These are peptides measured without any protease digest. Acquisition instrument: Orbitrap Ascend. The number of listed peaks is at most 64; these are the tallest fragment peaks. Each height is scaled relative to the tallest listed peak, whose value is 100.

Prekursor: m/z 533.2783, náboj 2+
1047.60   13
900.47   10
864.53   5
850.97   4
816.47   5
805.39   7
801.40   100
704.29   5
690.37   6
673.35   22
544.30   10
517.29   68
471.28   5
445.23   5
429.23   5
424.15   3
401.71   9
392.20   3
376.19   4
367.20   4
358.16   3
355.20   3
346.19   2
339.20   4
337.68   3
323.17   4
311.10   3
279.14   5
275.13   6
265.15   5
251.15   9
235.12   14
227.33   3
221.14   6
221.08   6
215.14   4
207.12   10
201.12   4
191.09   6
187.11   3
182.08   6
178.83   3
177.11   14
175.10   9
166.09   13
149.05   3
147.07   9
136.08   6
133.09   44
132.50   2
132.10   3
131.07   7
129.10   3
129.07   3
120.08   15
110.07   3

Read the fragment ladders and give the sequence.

The 2+ precursor at m/z 533.2783 corresponds to a neutral mass of 1064.542 Da.

Starting from a proton (1.007), the b series reads from the N-terminus:
b2 275.13: +274.12 = a gap consistent with H + H
b4 445.23: +170.10 = perhaps A + V, or G + L/I (order unknown)
b5 544.30: +99.07 = V
b6 673.35: +129.05 = E
b7 801.40: +128.05 = Q
b8 900.47: +99.07 = V
Last b ion to whole peptide (MH+, less water): 147.07 = F

These singly charged ions give only part of the sequence: <gap 274.12><gap 170.10>VEQVF.

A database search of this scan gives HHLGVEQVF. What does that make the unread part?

- HH: calculated 274.118, observed 274.12
- LG: calculated 170.106, observed 170.10
Its calculated mass is 1064.540 Da, and the precursor gives 1064.542.

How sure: confident, 99%
Assigned peaks: 110.07 [imm H], 120.08 [imm F], 166.09 [y1], 265.15 [y2], 275.13 [b2], 376.19 [y3-NH3], 392.20 [b7-H2O(2+)], 445.23 [b4], 544.30 [b5], 673.35 [b6], 801.40 [b7], 900.47 [b8]